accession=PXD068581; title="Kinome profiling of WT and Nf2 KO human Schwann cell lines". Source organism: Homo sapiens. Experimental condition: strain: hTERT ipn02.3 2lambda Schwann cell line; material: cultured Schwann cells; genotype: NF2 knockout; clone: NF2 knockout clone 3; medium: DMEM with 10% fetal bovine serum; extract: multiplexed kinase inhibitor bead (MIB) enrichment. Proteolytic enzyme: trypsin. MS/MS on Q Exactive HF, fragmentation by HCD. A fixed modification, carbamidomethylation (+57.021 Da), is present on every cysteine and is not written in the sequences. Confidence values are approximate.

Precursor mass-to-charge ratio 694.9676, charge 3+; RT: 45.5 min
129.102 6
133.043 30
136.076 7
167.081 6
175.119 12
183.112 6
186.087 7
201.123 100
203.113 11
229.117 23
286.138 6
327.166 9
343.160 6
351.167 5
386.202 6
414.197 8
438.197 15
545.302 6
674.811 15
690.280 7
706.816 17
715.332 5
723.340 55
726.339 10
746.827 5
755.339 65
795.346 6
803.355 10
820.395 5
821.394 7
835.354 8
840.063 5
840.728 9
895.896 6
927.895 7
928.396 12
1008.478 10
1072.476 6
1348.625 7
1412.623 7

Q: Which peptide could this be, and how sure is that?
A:
1. DLGGACPPQDHDM[+15.9949]QGLAER - 0.99

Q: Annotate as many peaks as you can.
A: 133.043 -> immonium C(cam); 175.119 -> y(1); 186.087 -> int QG; 201.123 -> a(2); 229.117 -> b(2); 286.138 -> b(3); 343.160 -> b(4); 386.202 -> a(5); 414.197 -> b(5); 438.197 -> int PPQD; 545.302 -> y(5); 674.811 -> y(12)-CH4SO(2+); 690.280 -> int PPQDHD; 706.816 -> y(12)(2+); 723.340 -> y(13)-CH4SO(2+); 746.827 -> y(13)-NH3(2+); 755.339 -> y(13)(2+); 803.355 -> y(14)-CH4SO(2+); 820.395 -> y(7); 835.354 -> y(14)(2+); 895.896 -> y(17)-CH4SO(2+); 927.895 -> y(17)(2+); 928.396 -> y(17)(2+)+i; 1008.478 -> y(9)-CH4SO; 1072.476 -> y(9); 1348.625 -> y(12)-CH4SO; 1412.623 -> y(12)

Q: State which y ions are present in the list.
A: y1, y5, y7, y9, y12, y13, y14 and y17.

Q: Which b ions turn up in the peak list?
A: b2, b3, b4 and b5.

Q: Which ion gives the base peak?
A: m/z 201.123 is assigned as a(2), that is, the first 2 residues (DL), charge 1+, minus CO.

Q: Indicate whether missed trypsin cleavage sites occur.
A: Zero missed sites.